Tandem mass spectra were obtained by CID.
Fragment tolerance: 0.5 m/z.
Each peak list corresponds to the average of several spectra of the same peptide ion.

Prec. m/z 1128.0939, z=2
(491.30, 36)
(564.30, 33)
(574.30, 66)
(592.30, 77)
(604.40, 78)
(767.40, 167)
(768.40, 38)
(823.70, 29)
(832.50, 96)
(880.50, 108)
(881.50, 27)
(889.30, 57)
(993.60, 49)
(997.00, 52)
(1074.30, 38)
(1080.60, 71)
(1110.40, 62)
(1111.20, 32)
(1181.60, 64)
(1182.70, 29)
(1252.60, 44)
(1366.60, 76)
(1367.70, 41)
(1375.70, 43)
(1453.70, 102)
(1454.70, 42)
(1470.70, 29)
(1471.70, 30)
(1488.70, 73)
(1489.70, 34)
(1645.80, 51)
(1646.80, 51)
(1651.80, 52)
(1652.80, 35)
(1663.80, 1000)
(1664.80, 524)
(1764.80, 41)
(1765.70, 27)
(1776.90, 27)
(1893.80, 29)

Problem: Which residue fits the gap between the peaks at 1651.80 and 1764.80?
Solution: The difference is 113.00, which corresponds to leucine or isoleucine (L/I), residue mass 113.08.

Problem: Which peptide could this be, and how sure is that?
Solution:
  VYSEIPLSNATSLLYLENTK, probability 99%

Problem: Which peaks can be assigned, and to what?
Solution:
y4: 491.30
y5: 604.40
y6: 767.40
y7: 880.50
y8: 993.60
y9: 1080.60
y10: 1181.60
y11: 1252.60
y12: 1366.60
y13: 1453.70
y15: 1663.80
y15^2: 832.50
y16: 1776.90
y18^2: 997.00
b5: 592.30
b13: 1375.70
b14: 1488.70
b15: 1651.80
b16: 1764.80
b17: 1893.80
y15-H2O: 1645.80
b5-H2O: 574.30
b14-H2O: 1470.70
b14-NH3: 1471.70
a5: 564.30
y6 iso1: 768.40
y7 iso1: 881.50
y10 iso1: 1182.70
y12 iso1: 1367.70
y13 iso1: 1454.70
b14 iso1: 1489.70
b15 iso1: 1652.80
y15 iso1: 1664.80
b16 iso1: 1765.70